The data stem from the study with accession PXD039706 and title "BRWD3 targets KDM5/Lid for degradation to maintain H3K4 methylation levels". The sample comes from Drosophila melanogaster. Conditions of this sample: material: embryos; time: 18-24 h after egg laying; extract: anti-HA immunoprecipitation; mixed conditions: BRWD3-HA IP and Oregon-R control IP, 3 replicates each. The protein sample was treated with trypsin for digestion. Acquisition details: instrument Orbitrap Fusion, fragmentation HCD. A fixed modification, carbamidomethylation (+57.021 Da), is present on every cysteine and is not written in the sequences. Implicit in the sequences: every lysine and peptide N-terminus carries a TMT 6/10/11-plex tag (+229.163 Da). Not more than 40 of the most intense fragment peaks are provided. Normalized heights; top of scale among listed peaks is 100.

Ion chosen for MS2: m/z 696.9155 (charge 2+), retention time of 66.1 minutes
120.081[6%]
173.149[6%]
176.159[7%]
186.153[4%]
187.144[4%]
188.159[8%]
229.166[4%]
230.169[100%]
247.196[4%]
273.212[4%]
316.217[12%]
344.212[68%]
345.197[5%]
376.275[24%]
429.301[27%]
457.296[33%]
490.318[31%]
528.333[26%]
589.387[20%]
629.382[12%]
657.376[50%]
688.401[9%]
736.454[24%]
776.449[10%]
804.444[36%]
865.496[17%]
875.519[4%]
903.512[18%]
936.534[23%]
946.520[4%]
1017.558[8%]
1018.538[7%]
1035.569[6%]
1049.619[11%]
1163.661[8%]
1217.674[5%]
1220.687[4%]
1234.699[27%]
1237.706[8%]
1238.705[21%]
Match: NIAEFVNK
Confidence: very strong
Mods: only the fixed ones; Formula: C58[13C]8H107N13[15N]2O17; Matched intensity: 81%; Cleavages seen: 7 of 7; Source protein: non-specific serine/threonine protein kinase (sti, M9PI41); Location: 88-95; Protein's organism: Drosophila melanogaster; Measured neutral mass: 1391.816 Da; Order not shown by the fragments: none
Interpreted peaks: y1 = 376.28; y2 = 490.32; y3 = 589.39; y4 = 736.45; y5 = 865.50; y6 = 936.53; y7 = 1049.62; b1 = 344.21; b2 = 457.30; b3 = 528.33; b4 = 657.38; b5 = 804.44; b6 = 903.51; b7 = 1017.56; a1 = 316.22; a2 = 429.30; a4 = 629.38; a5 = 776.45; a6 = 875.52; precursor-NH3++ = 688.40; F immonium = 120.08; cleaved tag = 230.17